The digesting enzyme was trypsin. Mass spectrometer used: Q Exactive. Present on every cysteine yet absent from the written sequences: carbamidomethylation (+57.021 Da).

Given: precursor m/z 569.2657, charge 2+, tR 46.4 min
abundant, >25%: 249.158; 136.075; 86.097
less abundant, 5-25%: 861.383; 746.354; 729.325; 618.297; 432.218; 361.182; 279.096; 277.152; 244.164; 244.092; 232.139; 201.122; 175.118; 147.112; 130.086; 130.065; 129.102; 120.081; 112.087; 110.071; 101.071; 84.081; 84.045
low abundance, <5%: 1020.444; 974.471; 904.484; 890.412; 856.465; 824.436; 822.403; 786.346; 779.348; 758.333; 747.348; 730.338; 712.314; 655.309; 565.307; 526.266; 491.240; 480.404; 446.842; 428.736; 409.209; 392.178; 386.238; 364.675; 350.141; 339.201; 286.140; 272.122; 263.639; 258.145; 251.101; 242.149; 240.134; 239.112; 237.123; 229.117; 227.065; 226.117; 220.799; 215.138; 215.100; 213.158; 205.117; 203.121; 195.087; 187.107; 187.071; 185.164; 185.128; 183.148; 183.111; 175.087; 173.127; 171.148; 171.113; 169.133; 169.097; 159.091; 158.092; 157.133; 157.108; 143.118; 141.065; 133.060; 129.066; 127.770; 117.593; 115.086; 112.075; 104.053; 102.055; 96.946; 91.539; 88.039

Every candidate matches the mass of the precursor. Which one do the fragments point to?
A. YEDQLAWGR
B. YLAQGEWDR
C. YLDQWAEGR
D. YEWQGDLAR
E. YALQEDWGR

C, peptide YLDQWAEGR. Matched fragment ions of the b and y series: 3 for A, 4 for B, 10 for C, 2 for D and 3 for E.

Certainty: almost certain
Peak identities: 175.118 (y1) | 232.139 (y2) | 361.182 (y3) | 432.218 (y4) | 618.297 (y5) | 746.354 (y6) | 861.383 (y7) | 974.471 (y8) | 277.152 (b2) | 392.178 (b3) | 157.108 (y1-H2O) | 158.092 (y1-NH3) | 729.325 (y6-NH3) | 364.675 (y6-H2O++) | 249.158 (a2) | 187.071 (EG internal) | 201.122 (LD-CO internal) | 229.117 (LD internal) | 244.092 (DQ internal) | 84.045 (imm E-H2O) | 86.097 (imm L/I) | 88.039 (imm D) | 101.071 (imm Q) | 102.055 (imm E) | 112.087 (imm R-NH3) | 136.075 (imm Y) | 159.091 (imm W)